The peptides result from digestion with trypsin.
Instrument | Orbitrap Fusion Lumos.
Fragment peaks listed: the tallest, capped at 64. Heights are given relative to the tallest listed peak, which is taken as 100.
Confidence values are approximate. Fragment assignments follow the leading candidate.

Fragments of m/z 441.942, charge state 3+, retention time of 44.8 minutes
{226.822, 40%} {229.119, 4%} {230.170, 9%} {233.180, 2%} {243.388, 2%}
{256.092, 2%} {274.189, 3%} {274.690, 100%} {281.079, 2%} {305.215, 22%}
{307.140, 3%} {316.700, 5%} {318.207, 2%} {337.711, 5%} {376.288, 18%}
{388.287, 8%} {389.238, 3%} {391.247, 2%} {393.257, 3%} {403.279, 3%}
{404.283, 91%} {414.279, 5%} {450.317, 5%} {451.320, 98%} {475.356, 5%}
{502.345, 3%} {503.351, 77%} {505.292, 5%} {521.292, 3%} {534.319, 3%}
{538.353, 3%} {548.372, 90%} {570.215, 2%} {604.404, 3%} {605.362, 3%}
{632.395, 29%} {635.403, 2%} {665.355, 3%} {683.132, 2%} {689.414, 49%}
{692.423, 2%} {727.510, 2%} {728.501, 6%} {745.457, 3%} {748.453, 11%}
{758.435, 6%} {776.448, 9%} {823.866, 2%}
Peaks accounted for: y1 at 451.320 | y2 at 548.372 | y2^2 at 274.690 | y3 at 635.403 | y3^2 at 318.207 | y4 at 692.423 | b1 at 404.283 | b2 at 503.351 | b3 at 632.395 | b4 at 689.414 | b5 at 776.448 | y4-18^2 at 337.711 | b5-18 at 758.435 | a1 at 376.288 | a2 at 475.356 | a3 at 604.404 | a5 at 748.453 | internal VE at 229.119 | intact tag at 305.215
Proposed peptide: [TMTpro]-VVEGSPK[TMTpro] (prob. 99%)
Modified residues: a TMTpro tag on the N-terminus and a TMTpro tag on K7
Calculated mass: 1322.8055 Da
Bond coverage: 6 of 6
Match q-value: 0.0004